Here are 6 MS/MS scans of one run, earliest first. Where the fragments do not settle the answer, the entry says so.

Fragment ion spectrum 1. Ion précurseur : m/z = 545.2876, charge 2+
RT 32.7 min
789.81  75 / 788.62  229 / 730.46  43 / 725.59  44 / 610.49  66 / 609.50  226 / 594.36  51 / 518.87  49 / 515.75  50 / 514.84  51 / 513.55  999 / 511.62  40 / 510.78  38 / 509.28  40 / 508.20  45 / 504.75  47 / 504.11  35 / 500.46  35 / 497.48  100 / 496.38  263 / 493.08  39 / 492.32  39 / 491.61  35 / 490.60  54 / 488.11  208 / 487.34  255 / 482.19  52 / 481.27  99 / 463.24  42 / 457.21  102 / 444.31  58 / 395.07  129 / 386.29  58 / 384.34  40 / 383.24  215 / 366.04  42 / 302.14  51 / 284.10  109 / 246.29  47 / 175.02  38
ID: no peptide assigned

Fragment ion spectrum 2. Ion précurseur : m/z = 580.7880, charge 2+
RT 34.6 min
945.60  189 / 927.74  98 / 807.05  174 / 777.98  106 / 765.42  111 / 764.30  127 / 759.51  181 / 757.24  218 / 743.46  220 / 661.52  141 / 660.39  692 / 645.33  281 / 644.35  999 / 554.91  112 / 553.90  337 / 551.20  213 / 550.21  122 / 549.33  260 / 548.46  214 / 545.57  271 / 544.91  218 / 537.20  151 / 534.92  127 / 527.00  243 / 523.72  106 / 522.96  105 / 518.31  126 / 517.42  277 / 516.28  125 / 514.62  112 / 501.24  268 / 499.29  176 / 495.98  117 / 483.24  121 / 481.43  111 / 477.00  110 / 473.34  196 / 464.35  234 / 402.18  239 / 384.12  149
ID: NTWVP(ox)VEGSR
Estimated confidence: 30%
Ions assigned: 384.12: b3-H2O+, 402.18: b3+, 473.34: a4+ or y8++, 483.24: b4-H2O+, 501.24: b4+, 660.39: y6+, 661.52: y6+ isotope, 759.51: y7+, 945.60: y8+

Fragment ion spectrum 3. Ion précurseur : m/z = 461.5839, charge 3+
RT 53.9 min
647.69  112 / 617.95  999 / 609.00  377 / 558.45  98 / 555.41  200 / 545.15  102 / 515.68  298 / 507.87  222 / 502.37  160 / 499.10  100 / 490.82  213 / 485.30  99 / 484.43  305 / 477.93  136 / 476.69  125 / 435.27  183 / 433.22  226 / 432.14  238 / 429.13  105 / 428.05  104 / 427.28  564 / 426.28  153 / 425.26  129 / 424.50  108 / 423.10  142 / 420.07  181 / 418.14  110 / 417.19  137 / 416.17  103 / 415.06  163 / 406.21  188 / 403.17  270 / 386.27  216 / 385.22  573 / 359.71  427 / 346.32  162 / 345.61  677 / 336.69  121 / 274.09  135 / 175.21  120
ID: VLRDPIYVEVR + an aluminium ion in place of three protons (+23.958 Da) (site open)
Estimated confidence: 90%
Protein match: Zona pellucida glycoprotein 1 (ZP1, A0A8V0Z7G6)
Position in protein: 842-852
Protein's organism: Gallus gallus
Ions assigned: 175.21: y1+, 274.09: y2+, 359.71: b6++, 403.17: y3+, 490.82: b8++, 502.37: y4+, 507.87: y8++, 555.41: b9++

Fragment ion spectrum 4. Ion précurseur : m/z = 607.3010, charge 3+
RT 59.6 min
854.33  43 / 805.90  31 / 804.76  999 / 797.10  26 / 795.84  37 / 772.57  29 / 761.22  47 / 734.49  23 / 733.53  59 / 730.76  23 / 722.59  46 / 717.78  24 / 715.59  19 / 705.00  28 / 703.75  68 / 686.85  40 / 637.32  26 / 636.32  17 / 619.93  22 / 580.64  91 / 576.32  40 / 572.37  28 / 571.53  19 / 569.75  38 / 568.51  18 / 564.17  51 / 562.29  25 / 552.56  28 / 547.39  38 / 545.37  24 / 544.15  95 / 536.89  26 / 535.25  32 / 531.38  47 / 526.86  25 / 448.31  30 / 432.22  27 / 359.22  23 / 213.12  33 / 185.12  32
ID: KIVSDGNGMNAWVAW(ox)R
Estimated confidence: 35%
Ions assigned: 448.31: y3+, 544.15: b11++, 547.39: y4+, 722.59: b14++, 733.53: y5+, 734.49: y5+ isotope, 804.76: y6+, 805.90: y6+ isotope

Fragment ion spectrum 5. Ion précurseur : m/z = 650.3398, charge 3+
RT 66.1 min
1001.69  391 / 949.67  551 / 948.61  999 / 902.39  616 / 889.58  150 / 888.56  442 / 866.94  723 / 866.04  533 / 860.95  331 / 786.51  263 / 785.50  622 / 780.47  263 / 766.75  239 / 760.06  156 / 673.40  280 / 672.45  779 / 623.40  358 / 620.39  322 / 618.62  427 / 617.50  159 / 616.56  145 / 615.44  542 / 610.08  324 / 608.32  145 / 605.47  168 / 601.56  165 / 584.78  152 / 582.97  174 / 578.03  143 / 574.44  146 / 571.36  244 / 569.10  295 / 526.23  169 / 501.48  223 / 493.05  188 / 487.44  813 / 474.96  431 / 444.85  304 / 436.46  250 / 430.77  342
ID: FAGDNRNLIYITC(pam)HLK
Estimated confidence: 40%
Ions assigned: 444.85: b8++, 474.96: y7++, 501.48: b9++, 571.36: y4+, 578.03: y14+++, 582.97: b10++, 672.45: y5+, 673.40: y5+ isotope, 785.50: y6+, 786.51: y6+ isotope, 866.04: y14++, 888.56: b8+, 889.58: b8+ isotope, 902.39: b15++, 948.61: y7+, 949.67: y7+ isotope, 1001.69: b9+

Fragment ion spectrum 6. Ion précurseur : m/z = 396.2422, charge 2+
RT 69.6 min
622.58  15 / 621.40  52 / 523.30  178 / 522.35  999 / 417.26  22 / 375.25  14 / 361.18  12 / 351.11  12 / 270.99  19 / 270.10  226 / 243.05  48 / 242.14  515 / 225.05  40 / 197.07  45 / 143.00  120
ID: unidentified

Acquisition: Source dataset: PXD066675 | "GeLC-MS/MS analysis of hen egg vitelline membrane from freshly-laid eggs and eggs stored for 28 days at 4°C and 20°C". Source species: Gallus gallus. The sample: strain: Lohmann Tradition laying hens; material: egg vitelline membrane; time: 28 days storage; treatment: storage at 20 °C. Digestion enzyme: trypsin. Note that the instrument was LTQ Orbitrap Velos. Expect fragment mass errors of up to 0.5 m/z.